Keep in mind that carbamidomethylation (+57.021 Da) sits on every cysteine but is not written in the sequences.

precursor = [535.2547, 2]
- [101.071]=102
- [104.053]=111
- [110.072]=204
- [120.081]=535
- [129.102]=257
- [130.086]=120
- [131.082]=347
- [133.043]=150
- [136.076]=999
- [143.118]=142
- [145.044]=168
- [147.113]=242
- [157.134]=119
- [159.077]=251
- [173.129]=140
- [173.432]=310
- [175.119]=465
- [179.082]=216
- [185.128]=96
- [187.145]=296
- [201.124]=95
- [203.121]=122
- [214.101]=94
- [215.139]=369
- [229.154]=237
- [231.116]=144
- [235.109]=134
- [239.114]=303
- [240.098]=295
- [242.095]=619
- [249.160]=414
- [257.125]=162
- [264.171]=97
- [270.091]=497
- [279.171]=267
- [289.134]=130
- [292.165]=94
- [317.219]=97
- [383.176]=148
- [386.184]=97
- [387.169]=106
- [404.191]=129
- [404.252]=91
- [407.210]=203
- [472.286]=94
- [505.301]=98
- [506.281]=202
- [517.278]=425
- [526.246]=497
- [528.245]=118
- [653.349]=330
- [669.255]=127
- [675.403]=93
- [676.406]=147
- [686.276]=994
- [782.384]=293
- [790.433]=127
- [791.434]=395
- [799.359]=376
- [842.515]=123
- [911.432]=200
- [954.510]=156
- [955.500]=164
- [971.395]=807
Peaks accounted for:
  175.119 y1 +R
  407.210 y3 +TM
  506.281 y4 +V
  653.349 y5 +F
  782.384 y6 +E
  911.432 y7 +E
  159.077 b2 +SA
  289.134 y2-NH3
  131.082 a2
  526.246 prec-H2O(2+)
  104.053 immonium M
  120.081 immonium F
Possible identities:
* SAEEFVTMR	0.99
Calculated mass: 1068.4910 Da; Matched intensity: 22%; Cleavage: one end was not made by the enzyme; Residues whose order the peaks leave open: S1-A2, T7-M8

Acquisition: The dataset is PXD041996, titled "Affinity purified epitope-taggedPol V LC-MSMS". Biological source: Arabidopsis thaliana. RNA polymerase V was affinity purified from an Arabidopsis thaliana T87 cell line stably expressing FLAG-tagged NRPE1 and analysed by LC-MS/MS to confirm its subunit composition, supporting a cryo-EM structure of the Pol V elongation complex bound to KTF1. A single run was acquired. Recorded for this sample: strain: T87 cell line; material: cultured cells; genotype: stably expressing 3xFLAG-10xHis-NRPE1 and GFP; extract: anti-FLAG affinity purified Pol V complex; medium: JPL3 medium. enzyme=trypsin. Fragment spectra were generated by HCD and measured on Q Exactive.